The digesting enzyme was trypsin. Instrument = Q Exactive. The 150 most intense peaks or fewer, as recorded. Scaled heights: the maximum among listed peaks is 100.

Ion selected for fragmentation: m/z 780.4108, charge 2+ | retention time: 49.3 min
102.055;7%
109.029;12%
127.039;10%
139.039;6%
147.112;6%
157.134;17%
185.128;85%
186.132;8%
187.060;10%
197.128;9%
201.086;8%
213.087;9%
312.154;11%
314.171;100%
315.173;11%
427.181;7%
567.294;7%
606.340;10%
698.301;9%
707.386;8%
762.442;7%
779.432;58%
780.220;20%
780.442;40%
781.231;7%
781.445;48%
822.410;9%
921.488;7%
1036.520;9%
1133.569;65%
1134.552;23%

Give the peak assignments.
- 147.11: y1
- 606.34: y6
- 707.39: y7
- 822.41: y8
- 921.49: y9
- 1036.52: y10
- 1133.57: y11
- 567.29: y11++
- 185.13: b2
- 314.17: b3
- 157.13: a2
- 201.09: internal AE
- 213.09: internal PD
- 312.15: internal PDV
- 427.18: internal PDVD
- 102.06: imm(E)
- 186.13: b2 iso1
- 315.17: b3 iso1

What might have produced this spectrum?
IAEIPDVDTSTIGTK [near certain, 99%]

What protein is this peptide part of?
Phosphoglucomutase (pgmA, Q4WY53, Aspergillus fumigatus), residues 156 to 170.

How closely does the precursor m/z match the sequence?
A theoretical m/z of 780.4118 puts the error at -1.3 ppm.

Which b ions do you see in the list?
b2 and b3.

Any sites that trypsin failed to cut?
Zero.